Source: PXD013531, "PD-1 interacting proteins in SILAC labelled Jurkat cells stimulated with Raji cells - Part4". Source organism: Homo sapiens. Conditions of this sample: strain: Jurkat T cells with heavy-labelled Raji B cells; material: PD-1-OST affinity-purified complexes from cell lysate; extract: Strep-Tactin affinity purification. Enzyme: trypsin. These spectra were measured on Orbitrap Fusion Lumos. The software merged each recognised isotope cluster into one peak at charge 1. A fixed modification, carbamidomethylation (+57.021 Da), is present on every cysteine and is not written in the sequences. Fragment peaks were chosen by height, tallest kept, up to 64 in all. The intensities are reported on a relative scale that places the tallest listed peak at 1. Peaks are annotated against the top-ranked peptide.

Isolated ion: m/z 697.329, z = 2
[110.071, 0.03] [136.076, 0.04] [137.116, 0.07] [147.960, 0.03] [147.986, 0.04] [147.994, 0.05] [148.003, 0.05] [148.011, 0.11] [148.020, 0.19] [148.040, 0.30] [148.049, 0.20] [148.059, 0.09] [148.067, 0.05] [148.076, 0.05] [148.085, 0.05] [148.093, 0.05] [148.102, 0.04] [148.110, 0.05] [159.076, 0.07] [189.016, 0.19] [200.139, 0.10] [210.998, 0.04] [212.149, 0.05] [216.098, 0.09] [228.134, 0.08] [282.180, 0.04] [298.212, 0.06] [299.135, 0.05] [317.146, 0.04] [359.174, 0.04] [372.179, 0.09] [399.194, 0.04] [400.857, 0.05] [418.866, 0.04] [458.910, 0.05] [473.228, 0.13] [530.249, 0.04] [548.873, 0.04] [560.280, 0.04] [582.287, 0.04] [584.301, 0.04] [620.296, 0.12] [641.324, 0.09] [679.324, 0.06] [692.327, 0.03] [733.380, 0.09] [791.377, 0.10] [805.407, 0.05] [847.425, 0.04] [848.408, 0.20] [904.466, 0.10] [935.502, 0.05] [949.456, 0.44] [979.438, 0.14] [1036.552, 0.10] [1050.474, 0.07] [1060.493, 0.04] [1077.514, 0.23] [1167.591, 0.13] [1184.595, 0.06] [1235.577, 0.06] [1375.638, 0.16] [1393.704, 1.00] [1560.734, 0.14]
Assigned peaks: 137.116 is y1-H2O, 159.076 is b2, 212.149 is y2, 216.098 is b3, 299.135 is b4-H2O, 317.146 is b4, 372.179 is y3, 473.228 is y4, 530.249 is y9-H2O^2, 620.296 is y5, 733.380 is y6, 848.408 is y7, 949.456 is y8, 1060.493 is y9-NH3, 1077.514 is y9, 1235.577 is y11
Rank 1: TGGTQTDLFTCGK[Label:13C(6)15N(2)]
Probability correct: 99%
Next best: none close
Modified residues: a heavy SILAC label on K13 | Molecular formula: C51[13C]6H92N14[15N]2O22S | Theoretical neutral mass: 1392.6435 Da | Cleavages seen: 10 of 12 | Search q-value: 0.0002 | Neutral mass: 1392.643 Da